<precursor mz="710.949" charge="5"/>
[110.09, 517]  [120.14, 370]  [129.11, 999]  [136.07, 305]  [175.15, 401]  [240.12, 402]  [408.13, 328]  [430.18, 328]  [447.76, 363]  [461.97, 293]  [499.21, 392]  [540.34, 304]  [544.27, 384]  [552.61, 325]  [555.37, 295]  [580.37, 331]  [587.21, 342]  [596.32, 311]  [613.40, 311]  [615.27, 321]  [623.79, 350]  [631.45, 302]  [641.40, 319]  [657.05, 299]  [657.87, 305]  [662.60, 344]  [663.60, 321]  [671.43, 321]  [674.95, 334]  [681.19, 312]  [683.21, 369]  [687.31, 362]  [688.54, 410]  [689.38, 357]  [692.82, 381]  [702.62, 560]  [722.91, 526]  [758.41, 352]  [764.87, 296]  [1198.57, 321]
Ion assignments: y1 = 175.15; y4 = 430.18; y5 = 544.27; y7 = 758.41; y11 = 1198.57; y18 3+ = 687.31; b2 = 129.11; b6 = 641.40; b9 2+ = 461.97; H immonium = 110.09; F immonium = 120.14; Y immonium = 136.07
Proposed peptides:
- AGHSQC[Carbamidomethyl]SGHLTVKEPPYFVEKPQSQDVNPGTR: strong
Formula: C153H236N46O50S; Theoretical neutral mass: 3549.7059 Da; Matched intensity: 34%; Species: Mus musculus; Precursor neutral mass: 3549.709 Da; Order taken from the database: A1-G2, H3-C6, S7-H9, L10-E14, P15-K21, P22-Q25, D26-V27, P29-T31

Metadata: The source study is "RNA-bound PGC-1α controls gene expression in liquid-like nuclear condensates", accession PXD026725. Sampled organism(s): Mus musculus. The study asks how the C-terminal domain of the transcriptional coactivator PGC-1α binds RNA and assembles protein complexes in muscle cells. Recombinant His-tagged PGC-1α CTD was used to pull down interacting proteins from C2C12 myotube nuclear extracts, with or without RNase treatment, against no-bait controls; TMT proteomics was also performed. Proteins were proteolysed with trypsin. MS2 resolution: low (0.5 m/z tolerance).